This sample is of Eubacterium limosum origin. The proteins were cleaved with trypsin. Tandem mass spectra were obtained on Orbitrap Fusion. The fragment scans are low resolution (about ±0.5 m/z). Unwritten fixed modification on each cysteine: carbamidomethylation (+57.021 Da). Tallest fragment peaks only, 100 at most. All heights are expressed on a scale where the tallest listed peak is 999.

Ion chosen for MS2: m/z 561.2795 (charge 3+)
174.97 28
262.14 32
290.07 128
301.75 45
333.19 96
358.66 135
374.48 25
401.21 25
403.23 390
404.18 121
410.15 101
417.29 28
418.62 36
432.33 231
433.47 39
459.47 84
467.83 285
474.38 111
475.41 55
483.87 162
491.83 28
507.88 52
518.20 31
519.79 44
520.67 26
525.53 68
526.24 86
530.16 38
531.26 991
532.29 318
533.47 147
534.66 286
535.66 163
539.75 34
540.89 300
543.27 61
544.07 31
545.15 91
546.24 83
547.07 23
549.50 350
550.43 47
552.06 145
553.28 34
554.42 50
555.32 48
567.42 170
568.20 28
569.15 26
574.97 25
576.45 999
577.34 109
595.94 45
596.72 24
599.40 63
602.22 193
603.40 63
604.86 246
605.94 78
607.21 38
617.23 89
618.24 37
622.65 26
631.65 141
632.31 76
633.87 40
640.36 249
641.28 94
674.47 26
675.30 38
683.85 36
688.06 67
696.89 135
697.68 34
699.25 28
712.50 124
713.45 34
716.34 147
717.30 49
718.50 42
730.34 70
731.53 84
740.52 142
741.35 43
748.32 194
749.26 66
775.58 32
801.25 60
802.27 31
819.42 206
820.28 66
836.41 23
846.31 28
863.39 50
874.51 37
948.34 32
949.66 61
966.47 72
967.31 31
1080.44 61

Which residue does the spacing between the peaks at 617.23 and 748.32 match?
With a residue mass of 131.04, methionine (M) matches the gap of 131.09.

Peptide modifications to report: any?
None.

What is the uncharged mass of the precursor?
A neutral mass of 1680.817 Da follows from (m/z − 1.00728) × 3.

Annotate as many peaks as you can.
576.45 = b11++ | 531.26 = y5 | 403.23 = y3 | 532.29 = y5 M+1 | 540.89 = b10++ | 467.83 = y9++ | 640.36 = b13++ | 604.86 = b12++ | 432.33 = y8++ | 819.42 = b8 | 748.32 = b7 | 602.22 = y6 | 567.42 = b11-H2O++ | 483.87 = b9++ | 716.34 = y7 | 740.52 = y14++ | 358.66 = y7++ | 696.89 = b14++ | 290.07 = y2 | 404.18 = y3 M+1 | 474.38 = y4 | 410.15 = b8++ | 617.23 = b6 | 731.53 = y14-H2O++ | 966.47 = b9 | 730.34 = b7-H2O | 820.28 = b8 M+1 | 749.26 = b7 M+1 | 603.40 = y6 M+1 | 1080.44 = b10 | 863.39 = y8 | 717.30 = y7 M+1 | 618.24 = b6 M+1 | 683.85 = y13++ | 967.31 = b9 M+1 | 417.29 = b4

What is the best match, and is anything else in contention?
1. TTLTEAMAFNAGAIDR	99%

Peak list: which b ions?
b4, b6, b7, b8, b9, b10, b11, b12, b13 and b14.